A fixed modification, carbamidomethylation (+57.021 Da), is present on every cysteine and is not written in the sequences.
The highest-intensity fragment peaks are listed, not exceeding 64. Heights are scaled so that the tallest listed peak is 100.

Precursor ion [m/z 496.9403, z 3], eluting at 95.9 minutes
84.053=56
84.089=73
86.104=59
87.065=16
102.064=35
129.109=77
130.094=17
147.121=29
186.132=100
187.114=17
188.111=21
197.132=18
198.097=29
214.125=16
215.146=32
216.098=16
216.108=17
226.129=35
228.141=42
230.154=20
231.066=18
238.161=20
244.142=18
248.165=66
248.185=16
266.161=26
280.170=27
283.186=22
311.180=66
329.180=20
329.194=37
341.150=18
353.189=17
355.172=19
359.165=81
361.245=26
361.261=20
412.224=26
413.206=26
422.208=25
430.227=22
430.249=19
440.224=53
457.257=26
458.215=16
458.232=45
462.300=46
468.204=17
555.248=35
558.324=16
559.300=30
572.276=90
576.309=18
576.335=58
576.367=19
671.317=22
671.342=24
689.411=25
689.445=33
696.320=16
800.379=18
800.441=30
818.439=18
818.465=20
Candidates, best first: {"NVKDDVELNTLTK": "99%"}
PTMs: none; Elemental formula: C63H109N17O24; Calculated monoisotopic mass: 1487.7831 Da; Intensity explained: 25%; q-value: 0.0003; Observed mass: 1487.799 Da
Labelled peaks:
248.165  y2
361.245  y3
462.300  y4
576.335  y5
689.411  y6
818.465  y7
572.276  b5
671.342  b6
800.379  b7
230.154  y2-H2O
558.324  y5-H2O
559.300  y5-NH3
800.441  y7-H2O
555.248  b5-NH3

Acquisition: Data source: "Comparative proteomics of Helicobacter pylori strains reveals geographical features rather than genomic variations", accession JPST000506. Conditions of this sample: organism: Helicobacter pylori. Peptides were produced with trypsin as the protease.